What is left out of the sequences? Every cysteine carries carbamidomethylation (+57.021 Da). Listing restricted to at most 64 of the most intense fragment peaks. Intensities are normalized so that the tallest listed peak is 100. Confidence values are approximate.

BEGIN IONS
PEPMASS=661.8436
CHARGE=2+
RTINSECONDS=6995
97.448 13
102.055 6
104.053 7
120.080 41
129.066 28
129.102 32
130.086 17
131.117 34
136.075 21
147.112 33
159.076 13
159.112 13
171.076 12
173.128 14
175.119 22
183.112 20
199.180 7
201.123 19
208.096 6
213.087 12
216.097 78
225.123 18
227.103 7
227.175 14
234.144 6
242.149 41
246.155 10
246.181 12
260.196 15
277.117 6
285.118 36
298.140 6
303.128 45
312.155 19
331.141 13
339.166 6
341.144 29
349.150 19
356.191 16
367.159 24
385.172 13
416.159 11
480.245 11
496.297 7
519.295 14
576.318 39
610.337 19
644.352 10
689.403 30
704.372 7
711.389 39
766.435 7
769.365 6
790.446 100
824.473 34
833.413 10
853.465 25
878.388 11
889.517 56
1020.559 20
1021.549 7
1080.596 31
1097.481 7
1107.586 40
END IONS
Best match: TNSMVTLGCLVK 0.99
Modified residues: only the fixed ones | Theoretical neutral mass: 1321.6734 Da | Mass error: -0.6 ppm | Bond coverage: 9 of 11 | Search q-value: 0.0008
Matched peaks: M immonium (104.053), y1-H2O (129.102), y1-NH3 (130.086), y1 (147.112), b2 (216.097), y2 (246.181), b3-H2O (285.118), b3 (303.128), internal-LGC (331.141), b4-H2O (416.159), y4 (519.295), y5 (576.318), y6 (689.403), y7 (790.446), y8 (889.517), y9 (1020.559), y10 (1107.586)

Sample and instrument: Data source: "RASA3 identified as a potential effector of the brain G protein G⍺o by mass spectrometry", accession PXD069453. Species of origin: Mus musculus. Sample details: material: whole brain lysate immunoprecipitate; treatment: control IgG IP; extract: gel plug in-gel tryptic digest. Proteins were proteolysed with trypsin. These spectra were measured on Q Exactive Plus.